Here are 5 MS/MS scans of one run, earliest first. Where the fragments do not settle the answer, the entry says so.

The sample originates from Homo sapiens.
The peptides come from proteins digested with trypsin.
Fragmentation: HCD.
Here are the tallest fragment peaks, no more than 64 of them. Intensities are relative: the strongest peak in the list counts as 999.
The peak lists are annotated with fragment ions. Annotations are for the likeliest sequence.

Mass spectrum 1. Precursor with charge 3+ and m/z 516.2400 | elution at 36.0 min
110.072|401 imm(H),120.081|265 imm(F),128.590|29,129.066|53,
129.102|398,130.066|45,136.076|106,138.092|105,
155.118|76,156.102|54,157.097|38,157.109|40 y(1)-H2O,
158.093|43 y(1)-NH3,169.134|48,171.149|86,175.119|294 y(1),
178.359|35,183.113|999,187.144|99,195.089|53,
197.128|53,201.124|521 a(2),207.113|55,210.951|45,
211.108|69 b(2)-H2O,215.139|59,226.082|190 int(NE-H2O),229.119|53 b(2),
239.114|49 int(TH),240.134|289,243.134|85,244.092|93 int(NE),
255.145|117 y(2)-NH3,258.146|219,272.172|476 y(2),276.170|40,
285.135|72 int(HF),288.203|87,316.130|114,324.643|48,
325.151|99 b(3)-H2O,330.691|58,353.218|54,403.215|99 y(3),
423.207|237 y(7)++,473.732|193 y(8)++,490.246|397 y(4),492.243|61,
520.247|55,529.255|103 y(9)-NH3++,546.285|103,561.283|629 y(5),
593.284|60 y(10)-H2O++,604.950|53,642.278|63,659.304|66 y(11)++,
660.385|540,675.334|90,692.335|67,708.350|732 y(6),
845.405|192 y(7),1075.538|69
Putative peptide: EVNEQTHFASMPR selected as M+1, 80%; else EVNEQ(+0.98)THFASMPR, 5%

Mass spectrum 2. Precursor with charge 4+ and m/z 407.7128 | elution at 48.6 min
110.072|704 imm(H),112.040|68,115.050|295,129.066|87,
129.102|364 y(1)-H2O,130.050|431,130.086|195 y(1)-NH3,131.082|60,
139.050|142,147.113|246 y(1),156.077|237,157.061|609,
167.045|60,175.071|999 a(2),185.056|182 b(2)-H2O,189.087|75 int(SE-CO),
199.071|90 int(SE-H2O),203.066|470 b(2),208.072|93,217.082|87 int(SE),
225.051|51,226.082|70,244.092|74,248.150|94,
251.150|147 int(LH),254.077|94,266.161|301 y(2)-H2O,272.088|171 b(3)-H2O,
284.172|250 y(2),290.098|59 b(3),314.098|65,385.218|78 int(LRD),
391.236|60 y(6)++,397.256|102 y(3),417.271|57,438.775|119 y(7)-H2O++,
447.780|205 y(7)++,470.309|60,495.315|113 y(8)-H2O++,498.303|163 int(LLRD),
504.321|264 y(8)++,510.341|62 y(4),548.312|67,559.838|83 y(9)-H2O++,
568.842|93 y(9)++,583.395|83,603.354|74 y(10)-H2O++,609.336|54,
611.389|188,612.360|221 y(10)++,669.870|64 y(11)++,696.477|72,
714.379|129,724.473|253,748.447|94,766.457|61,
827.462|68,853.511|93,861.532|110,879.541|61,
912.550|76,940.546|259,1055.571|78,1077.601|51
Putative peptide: DSSDSELLRDILHK, 99%

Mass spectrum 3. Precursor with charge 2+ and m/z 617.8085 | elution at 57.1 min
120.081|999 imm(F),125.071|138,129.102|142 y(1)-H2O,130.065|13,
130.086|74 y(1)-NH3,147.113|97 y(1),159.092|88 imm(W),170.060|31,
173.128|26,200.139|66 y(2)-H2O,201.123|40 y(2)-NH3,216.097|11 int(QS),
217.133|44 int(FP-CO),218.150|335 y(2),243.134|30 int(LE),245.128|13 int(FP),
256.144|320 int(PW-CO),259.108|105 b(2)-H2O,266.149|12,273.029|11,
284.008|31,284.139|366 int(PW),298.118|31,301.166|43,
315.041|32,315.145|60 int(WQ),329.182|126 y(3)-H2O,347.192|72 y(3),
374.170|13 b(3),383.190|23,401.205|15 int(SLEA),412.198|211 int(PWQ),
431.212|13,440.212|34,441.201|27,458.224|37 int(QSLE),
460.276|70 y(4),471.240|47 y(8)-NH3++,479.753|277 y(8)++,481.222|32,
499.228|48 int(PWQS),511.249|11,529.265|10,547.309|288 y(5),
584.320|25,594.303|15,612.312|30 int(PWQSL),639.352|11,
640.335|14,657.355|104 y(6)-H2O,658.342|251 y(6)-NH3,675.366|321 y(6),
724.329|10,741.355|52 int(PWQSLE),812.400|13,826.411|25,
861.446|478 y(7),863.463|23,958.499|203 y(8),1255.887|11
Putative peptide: (+42.01)-SFPWQSLEAK, 99%

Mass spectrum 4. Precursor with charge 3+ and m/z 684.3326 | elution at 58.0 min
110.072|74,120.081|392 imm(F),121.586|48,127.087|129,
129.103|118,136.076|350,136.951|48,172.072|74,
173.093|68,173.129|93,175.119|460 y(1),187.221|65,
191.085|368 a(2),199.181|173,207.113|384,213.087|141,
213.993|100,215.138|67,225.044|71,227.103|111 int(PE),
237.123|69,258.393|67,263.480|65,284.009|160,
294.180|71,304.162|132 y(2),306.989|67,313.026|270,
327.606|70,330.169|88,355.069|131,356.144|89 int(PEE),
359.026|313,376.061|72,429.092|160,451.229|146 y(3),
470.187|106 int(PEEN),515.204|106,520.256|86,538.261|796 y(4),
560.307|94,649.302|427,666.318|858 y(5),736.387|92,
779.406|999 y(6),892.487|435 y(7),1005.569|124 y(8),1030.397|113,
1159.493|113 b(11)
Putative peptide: M(+15.99)APEENAGTELLLQSFER, 90%

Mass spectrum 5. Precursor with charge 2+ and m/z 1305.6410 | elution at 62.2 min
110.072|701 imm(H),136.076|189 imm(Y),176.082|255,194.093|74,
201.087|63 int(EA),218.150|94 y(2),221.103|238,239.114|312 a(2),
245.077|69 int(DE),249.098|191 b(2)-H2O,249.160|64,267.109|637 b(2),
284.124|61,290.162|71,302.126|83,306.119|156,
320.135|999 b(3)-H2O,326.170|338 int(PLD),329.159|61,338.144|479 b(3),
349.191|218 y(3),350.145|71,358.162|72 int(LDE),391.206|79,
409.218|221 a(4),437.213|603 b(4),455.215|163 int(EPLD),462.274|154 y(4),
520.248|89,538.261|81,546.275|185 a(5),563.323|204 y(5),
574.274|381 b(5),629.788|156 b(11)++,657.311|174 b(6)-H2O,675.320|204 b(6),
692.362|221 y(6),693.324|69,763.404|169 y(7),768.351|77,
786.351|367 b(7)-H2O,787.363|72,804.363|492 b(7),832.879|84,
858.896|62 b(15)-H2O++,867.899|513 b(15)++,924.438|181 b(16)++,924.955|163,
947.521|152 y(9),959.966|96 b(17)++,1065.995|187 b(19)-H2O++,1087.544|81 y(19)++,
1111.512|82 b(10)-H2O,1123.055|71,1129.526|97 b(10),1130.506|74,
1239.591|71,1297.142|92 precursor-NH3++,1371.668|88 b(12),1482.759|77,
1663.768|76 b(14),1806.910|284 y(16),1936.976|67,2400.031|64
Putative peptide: HEAVHTEPLDELYEALAETLMAK, 99%